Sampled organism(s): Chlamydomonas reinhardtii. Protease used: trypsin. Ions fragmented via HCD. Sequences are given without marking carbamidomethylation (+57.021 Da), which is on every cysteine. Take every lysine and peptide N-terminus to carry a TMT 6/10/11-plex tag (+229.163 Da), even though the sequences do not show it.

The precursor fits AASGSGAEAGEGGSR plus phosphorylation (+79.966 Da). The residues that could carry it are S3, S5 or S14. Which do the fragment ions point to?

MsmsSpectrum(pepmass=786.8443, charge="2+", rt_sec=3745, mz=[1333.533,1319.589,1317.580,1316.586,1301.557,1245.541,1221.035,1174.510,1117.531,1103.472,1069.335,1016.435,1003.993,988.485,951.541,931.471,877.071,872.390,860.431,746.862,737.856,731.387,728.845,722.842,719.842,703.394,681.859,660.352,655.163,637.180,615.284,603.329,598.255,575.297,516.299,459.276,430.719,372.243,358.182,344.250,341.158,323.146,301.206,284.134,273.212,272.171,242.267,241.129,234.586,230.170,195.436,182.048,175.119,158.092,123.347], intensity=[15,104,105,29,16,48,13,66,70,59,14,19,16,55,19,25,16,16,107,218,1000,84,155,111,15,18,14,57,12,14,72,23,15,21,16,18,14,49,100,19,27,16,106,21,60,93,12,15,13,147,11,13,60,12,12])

Supporting ion data: b7+ at 731.387, b8+ at 860.431 and b11+ at 1117.531. Fit: S14, not S5. b7+ at 731.387, b8+ at 860.431 and b11+ at 1117.531: consistent with S14, not with S3. The site is S14: AASGSGAEAGEGGS(ph)R.

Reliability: 0.99
Fragment ions:
y1-NH3+: 158.092
y1+: 175.119
intact tag: 230.170
a1+: 273.212
b1+: 301.206
a2+: 344.250
y4-H3PO4+: 358.182
b2+: 372.243
b3+: 459.276
b4+: 516.299
b5+: 603.329
y7-H3PO4+: 615.284
b6+: 660.352
a7+: 703.394
b7+: 731.387
parent-H3PO4++: 737.856
b8+: 860.431
y10-H3PO4+: 872.390
b9+: 931.471
b10+: 988.485
y12-H3PO4+: 1016.435
y13-H3PO4+: 1103.472
b11+: 1117.531
y14-H3PO4+: 1174.510